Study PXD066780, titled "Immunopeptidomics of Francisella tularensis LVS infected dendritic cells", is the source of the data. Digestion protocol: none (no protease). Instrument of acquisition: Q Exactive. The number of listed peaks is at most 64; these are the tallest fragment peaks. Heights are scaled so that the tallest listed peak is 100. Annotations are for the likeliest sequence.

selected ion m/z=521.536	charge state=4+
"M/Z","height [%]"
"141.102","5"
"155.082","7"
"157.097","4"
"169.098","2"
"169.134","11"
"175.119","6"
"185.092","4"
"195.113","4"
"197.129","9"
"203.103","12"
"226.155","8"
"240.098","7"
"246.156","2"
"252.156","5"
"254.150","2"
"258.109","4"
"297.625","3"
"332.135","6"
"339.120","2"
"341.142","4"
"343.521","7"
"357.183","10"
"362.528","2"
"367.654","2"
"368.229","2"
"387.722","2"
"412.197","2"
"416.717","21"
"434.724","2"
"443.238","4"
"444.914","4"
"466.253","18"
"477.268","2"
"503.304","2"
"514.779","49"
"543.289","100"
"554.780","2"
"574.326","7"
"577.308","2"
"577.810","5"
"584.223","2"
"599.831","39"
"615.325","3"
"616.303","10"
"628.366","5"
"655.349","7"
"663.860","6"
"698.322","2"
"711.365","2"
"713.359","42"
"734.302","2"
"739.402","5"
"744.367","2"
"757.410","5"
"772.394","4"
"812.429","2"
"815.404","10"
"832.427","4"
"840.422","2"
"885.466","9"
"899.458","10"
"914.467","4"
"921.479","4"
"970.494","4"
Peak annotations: 155.082 (int GP), 169.134 (int PV-CO), 175.119 (y1), 197.129 (int PV), 240.098 (int EQ-H2O), 246.156 (y2), 252.156 (y4^2+), 254.150 (int GPV), 258.109 (int EQ), 343.521 (y9^3+), 362.528 (y10^3+), 368.229 (b3-H2O), 416.717 (y7^2+), 434.724 (b7-NH3^2+), 443.238 (b7^2+), 466.253 (y8^2+), 503.304 (y4), 514.779 (y9^2+), 543.289 (y10^2+), 599.831 (y11^2+), 615.325 (y5-NH3), 628.366 (b5), 655.349 (y12-NH3^2+), 663.860 (y12^2+), 739.402 (b6-H2O), 744.367 (y6-NH3), 757.410 (b6), 815.404 (y7-NH3), 832.427 (y7), 885.466 (b7), 914.467 (y8-NH3)
Sequence: KKELEEQLGPVAEETRAR
Confidence in the match: 0.99
Calculated mass: 2082.1069 Da